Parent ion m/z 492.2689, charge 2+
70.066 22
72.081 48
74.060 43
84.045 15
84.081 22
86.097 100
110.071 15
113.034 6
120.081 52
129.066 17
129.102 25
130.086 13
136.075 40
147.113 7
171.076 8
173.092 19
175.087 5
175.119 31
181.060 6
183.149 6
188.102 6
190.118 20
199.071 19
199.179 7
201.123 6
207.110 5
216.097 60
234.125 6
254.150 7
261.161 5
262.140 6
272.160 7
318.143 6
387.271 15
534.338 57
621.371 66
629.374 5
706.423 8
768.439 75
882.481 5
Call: TNFSFLVR, very strong
Mass error: -0.4 ppm; Bonds covered: 6 of 7; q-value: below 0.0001
Fragment ions: 72.08 imm(V); 74.06 a1+; 86.10 imm(L/I); 120.08 imm(F); 175.12 y1+; 188.10 a2+; 199.07 b2-NH3+; 216.10 b2+; 261.16 int(FL); 387.27 y3+; 534.34 y4+; 621.37 y5+; 768.44 y6+; 882.48 y7+

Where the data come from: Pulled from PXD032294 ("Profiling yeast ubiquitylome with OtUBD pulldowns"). This one is from Saccharomyces cerevisiae. Proteins were subjected to digestion with trypsin. Measured on Q Exactive.